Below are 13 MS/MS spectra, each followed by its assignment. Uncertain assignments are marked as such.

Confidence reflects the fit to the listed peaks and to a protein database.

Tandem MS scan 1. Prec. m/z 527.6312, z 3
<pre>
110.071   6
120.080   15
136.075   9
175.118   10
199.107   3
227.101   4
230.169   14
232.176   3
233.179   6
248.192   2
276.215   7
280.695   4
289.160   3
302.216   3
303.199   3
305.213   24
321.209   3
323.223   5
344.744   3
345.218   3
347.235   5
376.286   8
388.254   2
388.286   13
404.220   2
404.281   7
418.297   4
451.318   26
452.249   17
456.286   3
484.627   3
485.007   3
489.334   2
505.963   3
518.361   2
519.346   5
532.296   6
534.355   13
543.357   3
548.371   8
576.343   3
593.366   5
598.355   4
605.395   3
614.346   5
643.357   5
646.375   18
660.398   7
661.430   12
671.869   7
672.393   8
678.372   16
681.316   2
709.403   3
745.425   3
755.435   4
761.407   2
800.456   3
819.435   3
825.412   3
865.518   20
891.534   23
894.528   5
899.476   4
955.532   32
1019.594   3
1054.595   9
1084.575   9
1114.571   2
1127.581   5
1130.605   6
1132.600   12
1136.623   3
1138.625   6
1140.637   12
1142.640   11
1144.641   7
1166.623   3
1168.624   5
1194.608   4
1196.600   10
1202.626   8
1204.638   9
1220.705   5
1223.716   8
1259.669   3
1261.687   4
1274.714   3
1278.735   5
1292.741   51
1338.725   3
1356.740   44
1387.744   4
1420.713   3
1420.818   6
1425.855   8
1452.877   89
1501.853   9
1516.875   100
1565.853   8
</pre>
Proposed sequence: [TMTpro]-VREM[Oxidation]FM[Oxidation]K[TMTpro]
Est. probability: 0.80
Other possibilities: none of these (0.20)
Explained peaks: 451.318 [y1]; 598.355 [y2]; 745.425 [y3]; 404.281 [b1]; 280.695 [b2^2]; 345.218 [b3^2]; 534.355 [y2-CH4SO]; 543.357 [b2-NH3]; 672.393 [b3-NH3]; 819.435 [b4-NH3]; 376.286 [a1]; 661.430 [a3]; 120.080 [imm F]; 305.213 [whole tag]

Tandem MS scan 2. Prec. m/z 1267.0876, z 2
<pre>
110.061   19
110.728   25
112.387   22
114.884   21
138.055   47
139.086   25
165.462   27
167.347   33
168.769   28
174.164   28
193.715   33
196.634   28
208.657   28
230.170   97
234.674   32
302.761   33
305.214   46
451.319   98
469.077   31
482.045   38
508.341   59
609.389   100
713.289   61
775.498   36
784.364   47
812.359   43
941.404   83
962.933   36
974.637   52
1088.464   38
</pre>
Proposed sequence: no peptide assigned

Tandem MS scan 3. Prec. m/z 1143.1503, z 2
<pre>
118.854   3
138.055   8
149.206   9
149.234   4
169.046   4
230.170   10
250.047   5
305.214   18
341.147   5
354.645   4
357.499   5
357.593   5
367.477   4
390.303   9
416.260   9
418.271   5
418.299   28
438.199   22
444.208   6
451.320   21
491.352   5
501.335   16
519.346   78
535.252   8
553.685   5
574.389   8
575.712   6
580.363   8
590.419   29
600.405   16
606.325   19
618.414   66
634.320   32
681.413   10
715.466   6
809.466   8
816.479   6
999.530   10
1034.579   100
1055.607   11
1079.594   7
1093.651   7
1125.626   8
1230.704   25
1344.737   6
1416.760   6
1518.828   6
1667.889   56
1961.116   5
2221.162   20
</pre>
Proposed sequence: [TMTpro]-LTVPPENPVPQQTEK[TMTpro]
Est. probability: 0.99
Backbone bonds with an ion: 11 of 14
Source protein: Myocardial zonula adherens protein (Myzap, Q3UIJ9)
Taxon: Mus musculus
Explained peaks: 451.320 [y1]; 580.363 [y2]; 681.413 [y3]; 809.466 [y4]; 1034.579 [y6]; 1230.704 [y8]; 1344.737 [y9]; 1667.889 [y12]; 418.299 [b1]; 519.346 [b2]; 618.414 [b3]; 715.466 [b4]; 1055.607 [b7]; 501.335 [b2-H2O]; 600.405 [b3-H2O]; 390.303 [a1]; 491.352 [a2]; 590.419 [a3]; 341.147 [internal PEN]; 438.199 [internal PPEN]; 535.252 [internal PPENP]; 634.320 [internal PPENPV]; 305.214 [whole tag]

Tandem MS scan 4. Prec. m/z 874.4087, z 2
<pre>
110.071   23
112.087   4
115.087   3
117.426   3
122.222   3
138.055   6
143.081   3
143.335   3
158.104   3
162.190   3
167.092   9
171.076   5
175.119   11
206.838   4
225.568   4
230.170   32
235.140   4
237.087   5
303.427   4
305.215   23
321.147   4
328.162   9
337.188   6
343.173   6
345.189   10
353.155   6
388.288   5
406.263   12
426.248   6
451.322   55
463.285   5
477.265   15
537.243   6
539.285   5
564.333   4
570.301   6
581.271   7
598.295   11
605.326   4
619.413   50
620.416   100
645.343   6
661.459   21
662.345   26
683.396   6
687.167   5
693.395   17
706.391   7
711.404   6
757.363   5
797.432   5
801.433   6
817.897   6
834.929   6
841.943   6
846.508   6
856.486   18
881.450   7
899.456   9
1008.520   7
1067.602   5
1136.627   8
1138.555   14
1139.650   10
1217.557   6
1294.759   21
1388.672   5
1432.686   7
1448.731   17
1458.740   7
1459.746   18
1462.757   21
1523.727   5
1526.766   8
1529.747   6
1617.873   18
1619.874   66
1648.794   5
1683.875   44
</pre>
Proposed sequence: not identified

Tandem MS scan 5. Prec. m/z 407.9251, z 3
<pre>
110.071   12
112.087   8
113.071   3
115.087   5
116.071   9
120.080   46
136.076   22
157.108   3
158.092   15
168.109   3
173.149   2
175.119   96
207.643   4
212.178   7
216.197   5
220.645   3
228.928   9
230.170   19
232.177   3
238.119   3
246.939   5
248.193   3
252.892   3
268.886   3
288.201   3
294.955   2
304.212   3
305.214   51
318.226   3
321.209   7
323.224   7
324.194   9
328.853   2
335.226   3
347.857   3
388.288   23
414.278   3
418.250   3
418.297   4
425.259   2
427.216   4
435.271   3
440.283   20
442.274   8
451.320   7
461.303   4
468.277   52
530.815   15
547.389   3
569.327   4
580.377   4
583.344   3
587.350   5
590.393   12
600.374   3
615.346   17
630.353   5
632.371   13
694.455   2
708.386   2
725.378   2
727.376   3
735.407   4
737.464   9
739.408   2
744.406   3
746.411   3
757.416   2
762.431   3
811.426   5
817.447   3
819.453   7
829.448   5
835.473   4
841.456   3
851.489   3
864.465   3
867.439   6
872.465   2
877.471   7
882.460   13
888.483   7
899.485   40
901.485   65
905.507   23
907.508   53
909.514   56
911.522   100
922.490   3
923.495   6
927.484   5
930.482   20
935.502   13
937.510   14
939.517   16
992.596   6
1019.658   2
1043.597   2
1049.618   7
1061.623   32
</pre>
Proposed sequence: none found

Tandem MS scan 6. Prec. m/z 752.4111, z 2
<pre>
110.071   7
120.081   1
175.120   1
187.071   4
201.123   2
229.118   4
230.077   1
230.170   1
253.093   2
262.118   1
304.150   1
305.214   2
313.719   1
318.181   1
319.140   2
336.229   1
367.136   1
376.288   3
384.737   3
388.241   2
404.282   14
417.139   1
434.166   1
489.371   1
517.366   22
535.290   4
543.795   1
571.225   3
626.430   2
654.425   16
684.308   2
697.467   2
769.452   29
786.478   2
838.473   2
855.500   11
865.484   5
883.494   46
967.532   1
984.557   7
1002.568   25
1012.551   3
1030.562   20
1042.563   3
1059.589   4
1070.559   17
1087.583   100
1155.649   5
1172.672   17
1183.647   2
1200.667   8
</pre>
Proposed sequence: no confident match

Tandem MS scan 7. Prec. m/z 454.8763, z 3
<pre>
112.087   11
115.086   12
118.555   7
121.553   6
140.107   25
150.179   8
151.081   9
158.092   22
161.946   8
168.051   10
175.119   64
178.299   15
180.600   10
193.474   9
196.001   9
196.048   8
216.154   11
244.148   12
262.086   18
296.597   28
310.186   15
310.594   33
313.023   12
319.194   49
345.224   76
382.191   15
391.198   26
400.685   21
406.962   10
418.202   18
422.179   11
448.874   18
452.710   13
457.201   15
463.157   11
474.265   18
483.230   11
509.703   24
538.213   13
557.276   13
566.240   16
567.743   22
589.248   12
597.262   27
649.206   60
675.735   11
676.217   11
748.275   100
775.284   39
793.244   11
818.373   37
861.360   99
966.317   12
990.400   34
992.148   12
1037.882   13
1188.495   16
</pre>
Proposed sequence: no confident match

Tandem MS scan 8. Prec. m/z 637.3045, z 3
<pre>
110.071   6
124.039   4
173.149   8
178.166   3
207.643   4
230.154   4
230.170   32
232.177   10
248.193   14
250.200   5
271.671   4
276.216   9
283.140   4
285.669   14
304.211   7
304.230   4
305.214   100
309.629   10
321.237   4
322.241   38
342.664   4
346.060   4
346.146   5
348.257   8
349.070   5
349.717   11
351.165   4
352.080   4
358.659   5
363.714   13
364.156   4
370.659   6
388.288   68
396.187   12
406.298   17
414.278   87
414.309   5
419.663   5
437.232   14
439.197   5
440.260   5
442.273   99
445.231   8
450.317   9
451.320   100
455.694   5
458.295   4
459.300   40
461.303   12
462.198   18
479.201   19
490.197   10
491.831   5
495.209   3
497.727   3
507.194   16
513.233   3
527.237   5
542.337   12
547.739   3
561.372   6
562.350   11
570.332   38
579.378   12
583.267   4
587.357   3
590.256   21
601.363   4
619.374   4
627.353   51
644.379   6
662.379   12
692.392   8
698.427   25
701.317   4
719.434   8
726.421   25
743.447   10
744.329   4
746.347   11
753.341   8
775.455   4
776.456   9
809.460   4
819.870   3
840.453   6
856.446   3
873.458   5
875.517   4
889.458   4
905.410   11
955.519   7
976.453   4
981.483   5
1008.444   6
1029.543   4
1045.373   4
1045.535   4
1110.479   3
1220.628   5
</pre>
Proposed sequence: no reliable match

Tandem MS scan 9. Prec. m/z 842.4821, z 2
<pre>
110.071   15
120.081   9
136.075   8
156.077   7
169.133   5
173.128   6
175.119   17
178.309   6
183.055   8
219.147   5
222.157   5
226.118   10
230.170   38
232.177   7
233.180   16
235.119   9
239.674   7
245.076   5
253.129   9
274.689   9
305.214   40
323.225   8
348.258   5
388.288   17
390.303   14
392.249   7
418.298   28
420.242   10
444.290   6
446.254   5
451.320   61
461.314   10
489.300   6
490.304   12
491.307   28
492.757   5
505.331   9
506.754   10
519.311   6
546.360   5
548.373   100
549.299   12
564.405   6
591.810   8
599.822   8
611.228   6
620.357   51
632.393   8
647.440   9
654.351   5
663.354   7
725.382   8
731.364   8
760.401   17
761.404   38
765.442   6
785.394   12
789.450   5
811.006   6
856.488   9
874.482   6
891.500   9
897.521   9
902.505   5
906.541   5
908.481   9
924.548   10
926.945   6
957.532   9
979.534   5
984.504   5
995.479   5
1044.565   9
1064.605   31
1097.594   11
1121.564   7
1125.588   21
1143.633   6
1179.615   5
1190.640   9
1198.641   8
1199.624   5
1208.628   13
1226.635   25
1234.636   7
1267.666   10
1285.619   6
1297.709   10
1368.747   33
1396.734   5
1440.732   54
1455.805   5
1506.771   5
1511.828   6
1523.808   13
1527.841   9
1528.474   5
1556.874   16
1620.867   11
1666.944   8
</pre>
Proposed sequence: none found

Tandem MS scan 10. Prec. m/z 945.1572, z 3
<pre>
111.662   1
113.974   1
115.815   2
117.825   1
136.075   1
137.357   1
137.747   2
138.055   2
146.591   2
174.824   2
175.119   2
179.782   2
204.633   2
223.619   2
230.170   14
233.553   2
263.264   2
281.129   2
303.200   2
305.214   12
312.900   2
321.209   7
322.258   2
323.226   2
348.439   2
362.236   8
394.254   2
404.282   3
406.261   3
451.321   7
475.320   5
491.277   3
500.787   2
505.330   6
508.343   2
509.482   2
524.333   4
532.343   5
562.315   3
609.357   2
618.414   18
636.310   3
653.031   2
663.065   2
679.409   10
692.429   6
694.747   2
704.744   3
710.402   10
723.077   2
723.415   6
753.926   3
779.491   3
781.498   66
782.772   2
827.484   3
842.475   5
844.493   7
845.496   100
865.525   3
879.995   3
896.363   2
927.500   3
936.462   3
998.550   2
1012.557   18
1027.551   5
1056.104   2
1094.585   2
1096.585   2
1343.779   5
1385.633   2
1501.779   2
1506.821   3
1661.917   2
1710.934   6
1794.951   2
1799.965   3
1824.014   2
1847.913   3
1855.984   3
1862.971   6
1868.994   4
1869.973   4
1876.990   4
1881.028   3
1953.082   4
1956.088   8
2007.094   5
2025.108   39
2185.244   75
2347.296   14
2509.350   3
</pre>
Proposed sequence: unidentified

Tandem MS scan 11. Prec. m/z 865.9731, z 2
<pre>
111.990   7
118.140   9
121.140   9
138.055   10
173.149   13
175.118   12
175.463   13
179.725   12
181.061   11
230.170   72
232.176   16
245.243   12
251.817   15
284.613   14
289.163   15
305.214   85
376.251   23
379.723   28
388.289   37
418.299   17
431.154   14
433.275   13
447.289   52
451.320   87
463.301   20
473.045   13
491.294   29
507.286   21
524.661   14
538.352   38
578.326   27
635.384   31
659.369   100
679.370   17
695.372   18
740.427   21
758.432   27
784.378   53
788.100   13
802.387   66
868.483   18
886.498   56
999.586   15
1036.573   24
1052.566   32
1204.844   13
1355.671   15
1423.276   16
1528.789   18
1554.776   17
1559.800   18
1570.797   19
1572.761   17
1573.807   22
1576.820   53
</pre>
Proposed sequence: unidentified

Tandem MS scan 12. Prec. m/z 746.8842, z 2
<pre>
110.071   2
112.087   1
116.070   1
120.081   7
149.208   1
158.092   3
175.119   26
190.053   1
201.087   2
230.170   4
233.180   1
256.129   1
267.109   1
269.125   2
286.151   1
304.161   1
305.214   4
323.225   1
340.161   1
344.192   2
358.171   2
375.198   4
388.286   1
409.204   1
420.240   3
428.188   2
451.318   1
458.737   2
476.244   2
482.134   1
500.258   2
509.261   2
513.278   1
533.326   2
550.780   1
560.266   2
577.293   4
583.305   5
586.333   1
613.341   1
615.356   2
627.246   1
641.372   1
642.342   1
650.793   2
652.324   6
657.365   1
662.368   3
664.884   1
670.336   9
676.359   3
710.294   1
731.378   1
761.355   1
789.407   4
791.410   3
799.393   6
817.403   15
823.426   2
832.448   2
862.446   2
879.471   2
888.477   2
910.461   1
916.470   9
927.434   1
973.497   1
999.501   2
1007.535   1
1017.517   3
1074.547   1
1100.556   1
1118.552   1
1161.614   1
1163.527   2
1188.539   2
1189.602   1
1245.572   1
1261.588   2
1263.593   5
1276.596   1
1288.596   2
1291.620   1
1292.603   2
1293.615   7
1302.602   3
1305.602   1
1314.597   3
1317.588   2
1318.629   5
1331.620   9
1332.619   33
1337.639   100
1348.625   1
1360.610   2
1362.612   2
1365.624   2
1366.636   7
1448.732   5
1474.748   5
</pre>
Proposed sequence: no reliable match

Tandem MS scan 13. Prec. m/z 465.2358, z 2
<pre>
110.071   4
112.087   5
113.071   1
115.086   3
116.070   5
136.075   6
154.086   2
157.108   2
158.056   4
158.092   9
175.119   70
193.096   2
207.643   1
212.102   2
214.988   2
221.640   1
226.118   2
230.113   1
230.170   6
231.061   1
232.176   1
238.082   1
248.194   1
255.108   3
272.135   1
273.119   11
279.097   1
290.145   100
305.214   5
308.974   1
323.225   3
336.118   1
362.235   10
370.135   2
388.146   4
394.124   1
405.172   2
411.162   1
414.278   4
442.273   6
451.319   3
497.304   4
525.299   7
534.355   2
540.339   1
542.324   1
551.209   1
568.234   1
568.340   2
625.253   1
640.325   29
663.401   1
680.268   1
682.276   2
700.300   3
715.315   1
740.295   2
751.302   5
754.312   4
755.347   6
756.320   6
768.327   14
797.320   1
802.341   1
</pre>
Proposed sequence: no reliable match

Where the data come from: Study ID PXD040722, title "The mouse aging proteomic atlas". Taxon: Mus musculus. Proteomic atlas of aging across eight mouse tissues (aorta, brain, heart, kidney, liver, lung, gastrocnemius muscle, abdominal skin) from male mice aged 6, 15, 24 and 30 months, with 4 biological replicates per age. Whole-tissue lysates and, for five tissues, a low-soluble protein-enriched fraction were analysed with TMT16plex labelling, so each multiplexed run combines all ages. Digestion protease: trypsin. Data acquired on Orbitrap Fusion Lumos.